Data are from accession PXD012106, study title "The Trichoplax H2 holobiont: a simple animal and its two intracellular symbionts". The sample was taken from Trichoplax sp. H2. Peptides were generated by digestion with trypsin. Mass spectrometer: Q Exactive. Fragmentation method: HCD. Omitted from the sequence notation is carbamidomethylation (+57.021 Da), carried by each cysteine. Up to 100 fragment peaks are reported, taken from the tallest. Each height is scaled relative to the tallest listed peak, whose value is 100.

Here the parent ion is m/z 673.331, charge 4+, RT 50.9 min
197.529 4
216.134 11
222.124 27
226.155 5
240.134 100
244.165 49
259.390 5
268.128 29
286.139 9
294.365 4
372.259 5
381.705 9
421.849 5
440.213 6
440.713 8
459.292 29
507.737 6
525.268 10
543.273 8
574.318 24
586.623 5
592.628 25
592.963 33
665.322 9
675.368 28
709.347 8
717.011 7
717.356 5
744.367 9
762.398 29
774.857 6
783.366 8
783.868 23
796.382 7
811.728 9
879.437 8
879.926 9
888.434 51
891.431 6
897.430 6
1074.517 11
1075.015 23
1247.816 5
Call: EKPSTPSSTPLSKDETNESTDSKPK - fairly confident
Calculated mass: 2689.2930 Da | Cleavages seen: 10 of 24 | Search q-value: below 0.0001 | Order not fixed by the main ion series: E1-K2, P3-T5, P6-T9, P10-L11, S12-E18, P24-K25
Assigned peaks:
- 216.134: internal-SK
- 226.155: y2-H2O
- 240.134: b2-H2O
- 244.165: y2
- 268.128: internal-PST-H2O
- 286.139: internal-PST
- 372.259: y3
- 381.705: y7^2
- 459.292: y4
- 525.268: b5-H2O
- 543.273: b5
- 574.318: y5
- 592.628: y16^3
- 592.963: y16^3 13C
- 675.368: y6
- 709.347: b7-H2O
- 762.398: y7
- 774.857: y14-NH3^2
- 783.366: y14^2
- 796.382: b8-H2O
- 811.728: y23^3
- 879.437: y16-H2O^2
- 879.926: y16-NH3^2
- 888.434: y16^2
- 897.430: b9-H2O
- 1074.517: y20^2
- 1075.015: y20^2 13C